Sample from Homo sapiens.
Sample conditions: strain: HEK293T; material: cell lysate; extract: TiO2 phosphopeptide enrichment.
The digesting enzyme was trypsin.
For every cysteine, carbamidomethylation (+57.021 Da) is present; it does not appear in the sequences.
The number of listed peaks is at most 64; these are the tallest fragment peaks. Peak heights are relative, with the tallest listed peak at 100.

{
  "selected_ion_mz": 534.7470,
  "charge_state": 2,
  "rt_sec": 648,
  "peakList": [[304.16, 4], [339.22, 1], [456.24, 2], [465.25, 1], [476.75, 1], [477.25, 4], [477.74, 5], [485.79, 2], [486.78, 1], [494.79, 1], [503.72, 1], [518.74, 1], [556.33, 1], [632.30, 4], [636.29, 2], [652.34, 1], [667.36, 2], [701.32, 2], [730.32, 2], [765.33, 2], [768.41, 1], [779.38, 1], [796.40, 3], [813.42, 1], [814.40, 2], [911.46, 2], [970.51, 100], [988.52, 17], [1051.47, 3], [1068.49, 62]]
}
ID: RLS[Phospho]QAEER
Conf.: 0.90
Molecular formula: C39H70N15O18P
Monoisotopic mass: 1067.4761 Da
Bond coverage: 3 of 7
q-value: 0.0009
Source protein: Sodium channel and clathrin linker 1 (SCLT1, Q96NL6)
Protein positions: 654-661
Observed mass: 1067.479 Da
Assignments:
304.16: y2+
632.30: y5+
636.29: b5+
667.36: b6-H3PO4+
701.32: y6-H3PO4+
765.33: b6+
796.40: b7-H3PO4+
814.40: y7-H3PO4+
1068.49: prec+